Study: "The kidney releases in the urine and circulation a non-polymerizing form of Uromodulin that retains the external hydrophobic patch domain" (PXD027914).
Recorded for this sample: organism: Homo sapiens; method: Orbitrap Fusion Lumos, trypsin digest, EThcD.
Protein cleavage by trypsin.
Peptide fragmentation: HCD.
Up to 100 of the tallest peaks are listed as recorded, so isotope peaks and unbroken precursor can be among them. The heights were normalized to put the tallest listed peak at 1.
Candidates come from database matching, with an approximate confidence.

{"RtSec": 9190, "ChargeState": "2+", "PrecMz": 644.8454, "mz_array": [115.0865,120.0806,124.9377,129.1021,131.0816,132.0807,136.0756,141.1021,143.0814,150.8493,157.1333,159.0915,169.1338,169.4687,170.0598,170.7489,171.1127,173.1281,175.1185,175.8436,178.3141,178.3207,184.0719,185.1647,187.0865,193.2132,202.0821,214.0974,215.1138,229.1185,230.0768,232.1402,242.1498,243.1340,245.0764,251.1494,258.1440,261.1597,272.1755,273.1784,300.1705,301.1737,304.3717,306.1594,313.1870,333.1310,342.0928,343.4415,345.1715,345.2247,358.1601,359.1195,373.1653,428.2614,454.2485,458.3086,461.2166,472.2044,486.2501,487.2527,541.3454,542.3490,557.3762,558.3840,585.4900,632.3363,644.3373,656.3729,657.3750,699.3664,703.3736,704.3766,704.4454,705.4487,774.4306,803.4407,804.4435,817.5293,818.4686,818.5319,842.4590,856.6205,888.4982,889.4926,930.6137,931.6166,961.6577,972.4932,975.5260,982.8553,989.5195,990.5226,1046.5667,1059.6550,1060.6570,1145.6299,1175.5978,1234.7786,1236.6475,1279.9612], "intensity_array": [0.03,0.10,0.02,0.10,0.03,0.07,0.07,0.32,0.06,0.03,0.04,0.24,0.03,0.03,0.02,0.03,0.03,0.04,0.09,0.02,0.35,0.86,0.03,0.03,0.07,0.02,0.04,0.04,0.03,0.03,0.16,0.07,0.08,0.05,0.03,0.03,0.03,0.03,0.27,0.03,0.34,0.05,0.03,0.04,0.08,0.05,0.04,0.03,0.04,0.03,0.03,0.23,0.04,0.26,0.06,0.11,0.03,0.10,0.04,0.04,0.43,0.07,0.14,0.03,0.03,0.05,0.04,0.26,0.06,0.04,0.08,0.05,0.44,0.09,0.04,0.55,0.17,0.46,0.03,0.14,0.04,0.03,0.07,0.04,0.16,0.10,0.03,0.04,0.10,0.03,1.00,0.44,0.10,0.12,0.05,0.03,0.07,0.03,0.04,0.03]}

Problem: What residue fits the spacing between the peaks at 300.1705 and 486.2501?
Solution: For a gap of 186.0796, the match is tryptophan (W), with residue mass 186.0793.

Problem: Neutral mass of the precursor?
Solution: The calculation (m/z − 1.00728) × 2 returns 1287.676 Da.

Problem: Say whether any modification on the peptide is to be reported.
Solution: No.

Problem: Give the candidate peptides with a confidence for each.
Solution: IWWFDLPVGR (near certain, 99%)

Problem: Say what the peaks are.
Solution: 120.0806 (F immonium); 159.0915 (W immonium); 175.1185 (y1); 215.1138 (y2-NH3); 232.1402 (y2); 272.1755 (a2); 273.1784 (a2 iso1); 300.1705 (b2); 301.1737 (b2 iso1); 428.2614 (y4); 486.2501 (b3); 541.3454 (y5); 542.3490 (y5 iso1); 656.3729 (y6); 657.3750 (y6 iso1); 803.4407 (y7); 804.4435 (y7 iso1); 972.4932 (y8-NH3); 989.5195 (y8); 990.5226 (y8 iso1); 1175.5978 (y9)

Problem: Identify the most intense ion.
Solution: mz=989.5195; ion=y8; description=the last 8 residues (WFDLPVGR), charge 1+

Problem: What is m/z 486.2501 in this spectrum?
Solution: The peak at m/z 486.2501 is the ion b3, which here means the first 3 residues (IWW), charge 1+.

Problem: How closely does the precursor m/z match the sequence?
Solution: By calculation the m/z is 644.8455, which means an error of -0.1 ppm.

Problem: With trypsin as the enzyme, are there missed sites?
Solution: Missed sites: 0.